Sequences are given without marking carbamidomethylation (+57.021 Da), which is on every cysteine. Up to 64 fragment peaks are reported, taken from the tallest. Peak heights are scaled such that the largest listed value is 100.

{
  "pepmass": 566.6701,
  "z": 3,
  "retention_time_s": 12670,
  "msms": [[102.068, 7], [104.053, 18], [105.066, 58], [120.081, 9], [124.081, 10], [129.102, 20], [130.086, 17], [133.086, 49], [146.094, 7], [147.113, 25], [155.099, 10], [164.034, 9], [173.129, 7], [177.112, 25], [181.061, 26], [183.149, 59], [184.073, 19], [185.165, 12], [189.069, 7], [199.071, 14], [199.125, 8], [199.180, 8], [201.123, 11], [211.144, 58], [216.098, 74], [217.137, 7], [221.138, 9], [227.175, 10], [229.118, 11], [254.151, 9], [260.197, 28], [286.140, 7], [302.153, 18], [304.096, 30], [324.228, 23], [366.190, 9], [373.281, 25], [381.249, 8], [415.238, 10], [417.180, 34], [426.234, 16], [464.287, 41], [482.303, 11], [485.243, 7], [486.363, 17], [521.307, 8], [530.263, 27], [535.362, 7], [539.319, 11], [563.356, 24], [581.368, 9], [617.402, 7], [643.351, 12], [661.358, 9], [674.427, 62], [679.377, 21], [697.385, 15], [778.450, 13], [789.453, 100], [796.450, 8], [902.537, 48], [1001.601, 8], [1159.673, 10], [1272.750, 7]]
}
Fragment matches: {"y1": 147.11, "y2": 260.20, "y3": 373.28, "y4": 486.36, "y5": 617.40, "y6": 674.43, "y7": 789.45, "y8": 902.54, "y9": 1001.60, "y11": 1159.67, "y12": 1272.75, "b2": 216.10, "b4": 426.23, "b5": 539.32, "b7": 697.39, "b8": 796.45, "y1-18": 129.10, "y1-17": 130.09, "b2-17": 199.07, "b5-18": 521.31, "b7-18": 679.38, "b8-18": 778.45, "internal TV-28": 173.13, "internal PL-28": 183.15, "internal GM": 189.07, "internal LL-28": 199.18, "internal TV": 201.12, "internal PL": 211.14, "internal LL": 227.18, "internal ID": 229.12, "internal IDG": 286.14, "internal GML": 302.15, "internal DGM": 304.10, "internal PLL": 324.23, "internal PLLG": 381.25, "internal GMLL": 415.24, "internal IDGM": 417.18, "internal PLLGTV": 581.37, "imm M": 104.05}
Peptide: SQPLLGTVIDGMLLLK
Estimated confidence: 99%
Runners-up: nothing close
Chemical formula: C77H136N18O22S | Theoretical neutral mass: 1696.9797 Da | Mass error: +5.1 ppm | Protein match: Liver carboxylesterase 1 (CES1, P23141) | Residues: 315-330 | Measured neutral mass: 1696.988 Da

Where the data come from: The sample analysed here came from Homo sapiens. Sample conditions: method: Q Exactive, LC-MS/MS. Fragmentation was carried out by HCD.